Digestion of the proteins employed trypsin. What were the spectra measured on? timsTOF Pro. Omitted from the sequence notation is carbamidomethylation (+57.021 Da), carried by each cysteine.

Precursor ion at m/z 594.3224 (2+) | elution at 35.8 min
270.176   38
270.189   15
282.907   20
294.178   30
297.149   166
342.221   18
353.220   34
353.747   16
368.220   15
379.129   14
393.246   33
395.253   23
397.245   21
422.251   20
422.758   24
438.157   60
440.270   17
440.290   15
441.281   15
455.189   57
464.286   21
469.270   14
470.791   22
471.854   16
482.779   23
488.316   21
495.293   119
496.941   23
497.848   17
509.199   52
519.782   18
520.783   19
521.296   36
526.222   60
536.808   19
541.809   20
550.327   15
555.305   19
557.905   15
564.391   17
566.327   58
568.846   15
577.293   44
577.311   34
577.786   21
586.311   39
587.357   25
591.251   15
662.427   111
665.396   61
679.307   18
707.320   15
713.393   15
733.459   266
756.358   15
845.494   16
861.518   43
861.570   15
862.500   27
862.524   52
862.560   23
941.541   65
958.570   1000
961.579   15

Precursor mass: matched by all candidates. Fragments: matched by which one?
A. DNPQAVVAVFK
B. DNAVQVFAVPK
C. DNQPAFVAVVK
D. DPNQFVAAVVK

A: DNPQAVVAVFK.

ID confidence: high, 99%
Peaks accounted for: y2 = 294.18, y3 = 393.25, y4 = 464.29, y6 = 662.43, y7 = 733.46, y8 = 861.52, y9 = 958.57, y10++ = 536.81, b4 = 455.19, b5 = 526.22, y8-NH3++ = 422.76, y9-NH3 = 941.54, b4-NH3 = 438.16, b5-NH3 = 509.20, internal PQAVV = 495.29, internal PQAVVA = 566.33